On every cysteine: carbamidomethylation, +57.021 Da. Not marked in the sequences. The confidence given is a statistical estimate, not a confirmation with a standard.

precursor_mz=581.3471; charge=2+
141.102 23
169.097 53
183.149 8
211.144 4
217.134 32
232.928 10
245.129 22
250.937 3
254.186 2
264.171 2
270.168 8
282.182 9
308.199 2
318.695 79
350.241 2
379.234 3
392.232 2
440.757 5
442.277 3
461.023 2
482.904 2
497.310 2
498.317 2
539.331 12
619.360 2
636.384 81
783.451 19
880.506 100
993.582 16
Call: APLYKTVEIK
Match confidence: possible
Measured neutral mass: 1160.680 Da
Identified fragments:
a2: 141.10
b2: 169.10
int PL-CO: 183.15
int PL: 211.14
a3: 254.19
b3-H2O: 264.17
b3: 282.18
y7++: 440.76
y8++: 497.31
y7: 880.51
y8: 993.58

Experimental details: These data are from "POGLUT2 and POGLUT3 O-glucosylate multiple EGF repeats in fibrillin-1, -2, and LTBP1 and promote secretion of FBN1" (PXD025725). Organism: Homo sapiens. The sample: strain: HEK293T; material: recombinant protein purified from conditioned medium; genotype: POGLUT2 and POGLUT3 double knockout; protein: FBN1 N-terminal fragment. enzyme=trypsin. MS2 spectra: HCD, acquired on Q Exactive.